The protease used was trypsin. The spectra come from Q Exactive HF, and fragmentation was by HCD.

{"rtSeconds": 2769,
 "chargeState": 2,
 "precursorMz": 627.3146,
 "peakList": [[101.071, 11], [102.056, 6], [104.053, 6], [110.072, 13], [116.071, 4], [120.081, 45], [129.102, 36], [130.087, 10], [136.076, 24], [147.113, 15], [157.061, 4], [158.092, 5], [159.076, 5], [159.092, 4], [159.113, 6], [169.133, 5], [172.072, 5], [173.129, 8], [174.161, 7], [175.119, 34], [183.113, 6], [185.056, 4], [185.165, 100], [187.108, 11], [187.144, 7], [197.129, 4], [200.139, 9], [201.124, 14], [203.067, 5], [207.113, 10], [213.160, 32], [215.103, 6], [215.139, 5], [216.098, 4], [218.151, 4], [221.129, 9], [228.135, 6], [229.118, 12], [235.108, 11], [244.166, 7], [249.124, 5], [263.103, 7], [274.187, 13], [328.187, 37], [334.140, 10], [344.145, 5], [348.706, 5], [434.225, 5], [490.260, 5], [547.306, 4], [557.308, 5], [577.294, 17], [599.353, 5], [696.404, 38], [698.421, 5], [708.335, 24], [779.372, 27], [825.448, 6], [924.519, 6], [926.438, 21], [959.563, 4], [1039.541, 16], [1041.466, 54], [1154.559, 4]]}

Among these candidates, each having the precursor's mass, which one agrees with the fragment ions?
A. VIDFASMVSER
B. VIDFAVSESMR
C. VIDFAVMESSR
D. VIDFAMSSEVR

Candidate D. Matched b and y ion counts: 9 for A, 8 for B, 8 for C and 11 for D.

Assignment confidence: 99%
Ions assigned:
- 175.119: y1 +R
- 274.187: y2 +V
- 490.260: y4 +SE
- 577.294: y5 +S
- 708.335: y6 +M
- 779.372: y7 +A
- 926.438: y8 +F
- 1041.466: y9 +D
- 1154.559: y10 +I
- 213.160: b2 +VI
- 328.187: b3 +D
- 158.092: y1-NH3
- 185.165: a2
- 201.124: int ID-CO
- 229.118: int ID
- 235.108: int DF-CO
- 263.103: int DF
- 334.140: int DFA
- 102.056: Imm-E
- 104.053: Imm-M
- 120.081: Imm-F